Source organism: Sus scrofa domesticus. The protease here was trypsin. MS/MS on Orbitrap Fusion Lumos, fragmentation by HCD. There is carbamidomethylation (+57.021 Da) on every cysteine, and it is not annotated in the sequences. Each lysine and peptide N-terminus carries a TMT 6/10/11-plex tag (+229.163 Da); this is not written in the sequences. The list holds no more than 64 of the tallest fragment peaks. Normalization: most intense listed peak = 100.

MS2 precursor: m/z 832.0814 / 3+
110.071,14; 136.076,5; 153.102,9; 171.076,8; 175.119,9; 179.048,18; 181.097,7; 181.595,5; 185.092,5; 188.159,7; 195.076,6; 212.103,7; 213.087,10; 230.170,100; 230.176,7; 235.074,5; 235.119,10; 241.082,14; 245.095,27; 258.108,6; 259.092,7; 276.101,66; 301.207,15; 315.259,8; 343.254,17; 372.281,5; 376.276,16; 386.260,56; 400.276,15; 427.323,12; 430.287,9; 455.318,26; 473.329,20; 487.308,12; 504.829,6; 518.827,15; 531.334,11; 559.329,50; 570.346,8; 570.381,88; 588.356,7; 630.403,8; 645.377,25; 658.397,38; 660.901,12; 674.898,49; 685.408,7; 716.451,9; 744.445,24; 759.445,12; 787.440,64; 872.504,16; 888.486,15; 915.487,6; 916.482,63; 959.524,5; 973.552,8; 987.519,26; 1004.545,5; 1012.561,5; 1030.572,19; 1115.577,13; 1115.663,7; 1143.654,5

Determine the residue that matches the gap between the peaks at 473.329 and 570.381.
The residue matching the gap of 97.052 is proline (P), residue mass 97.053.

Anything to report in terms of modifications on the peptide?
Yes, this peptide has oxidation on M12.

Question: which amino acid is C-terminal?
Proline, P.

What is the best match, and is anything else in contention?
LSEVEEAQETSM[Oxidation]ETDPKP - 0.99

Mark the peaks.
| m/z | ion |
|---|---|
| 473.329 | y2 |
| 570.381 | y3 |
| 685.408 | y4 |
| 343.254 | b1 |
| 430.287 | b2 |
| 559.329 | b3 |
| 658.397 | b4 |
| 787.440 | b5 |
| 916.482 | b6 |
| 987.519 | b7 |
| 1115.577 | b8 |
| 455.318 | y2-H2O |
| 315.259 | a1 |
| 531.334 | a3 |
| 630.403 | a4 |
| 759.445 | a5 |
| 888.486 | a6 |
| 959.524 | a7 |
| 570.346 | DPK internal |
| 230.170 | whole tag |

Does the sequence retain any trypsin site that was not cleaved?
Missed cleavages: none.

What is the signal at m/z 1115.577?
The peak at m/z 1115.577 is assigned to b8, which represents the first 8 residues (LSEVEEAQ), charge 1+.

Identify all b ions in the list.
b1, b2, b3, b4, b5, b6, b7 and b8.

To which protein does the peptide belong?
THO complex subunit 7 (THOC7, A0A8D1M7M3), residues 216 to 233.